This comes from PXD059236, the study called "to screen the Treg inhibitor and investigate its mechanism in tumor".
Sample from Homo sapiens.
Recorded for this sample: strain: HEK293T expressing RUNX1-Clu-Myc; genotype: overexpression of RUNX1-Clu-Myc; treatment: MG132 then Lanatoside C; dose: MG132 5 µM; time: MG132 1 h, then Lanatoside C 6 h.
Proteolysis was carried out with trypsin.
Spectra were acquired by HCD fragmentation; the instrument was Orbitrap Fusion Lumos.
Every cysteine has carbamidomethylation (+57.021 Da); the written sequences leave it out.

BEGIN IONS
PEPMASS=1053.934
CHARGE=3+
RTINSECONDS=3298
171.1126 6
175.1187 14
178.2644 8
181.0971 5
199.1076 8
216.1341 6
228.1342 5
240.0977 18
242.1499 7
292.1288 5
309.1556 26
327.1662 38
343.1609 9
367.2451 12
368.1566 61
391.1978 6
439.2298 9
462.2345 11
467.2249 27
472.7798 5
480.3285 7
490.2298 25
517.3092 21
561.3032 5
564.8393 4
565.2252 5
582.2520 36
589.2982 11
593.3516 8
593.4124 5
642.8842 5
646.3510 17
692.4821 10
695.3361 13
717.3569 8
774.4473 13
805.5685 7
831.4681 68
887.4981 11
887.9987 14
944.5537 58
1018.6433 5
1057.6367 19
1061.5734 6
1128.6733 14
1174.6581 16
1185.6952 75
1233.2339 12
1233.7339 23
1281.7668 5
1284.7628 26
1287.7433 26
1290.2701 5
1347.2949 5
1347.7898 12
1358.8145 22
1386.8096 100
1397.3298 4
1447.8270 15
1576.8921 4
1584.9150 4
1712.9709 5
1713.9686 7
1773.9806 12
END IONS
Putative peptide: [Gln->pyro-Glu]-QQQVDIPLRLLVPTQYVGAIIGKEGATIR
ID confidence: near certain
Lower-ranked matches: none
Calculated mass: 3158.7816 Da
Backbone bonds with an ion: 21 of 28
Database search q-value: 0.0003
Observed mass: 3158.780 Da
Matched peaks: 171.1126: int(IG); 175.1187: y1; 181.0971: int(PT-H2O); 199.1076: int(PT); 228.1342: int(QV); 240.0977: b2; 242.1499: int(GAI); 292.1288: int(QY); 309.1556: int(PTQ-H2O); 327.1662: int(PTQ); 343.1609: int(QVD); 367.2451: int(PLR); 368.1566: b3; 391.1978: int(QYV); 439.2298: a4; 467.2249: b4; 472.7798: y9^2; 480.3285: int(IPLR); 490.2298: int(PTQY); 517.3092: y5; 564.8393: y11^2; 565.2252: b5-NH3; 582.2520: b5; 589.2982: int(PTQYV); 593.3516: y12^2; 593.4124: int(PLRLL); 642.8842: y13^2; 646.3510: y6; 692.4821: int(PLRLLV); 695.3361: b6; 774.4473: y7; 831.4681: y8; 887.4981: y17^2; 887.9987: y17^2 13C; 944.5537: y9; 1057.6367: y10; 1061.5734: b9; 1128.6733: y11; 1174.6581: b10; 1185.6952: y12; 1233.2339: y23^2; 1233.7339: y23^2 13C; 1284.7628: y13; 1287.7433: b11; 1347.2949: y25^2; 1347.7898: y25^2 13C; 1358.8145: a12; 1386.8096: b12; 1447.8270: y14; 1584.9150: b14; 1712.9709: b15; 1713.9686: b15 13C; 1773.9806: y17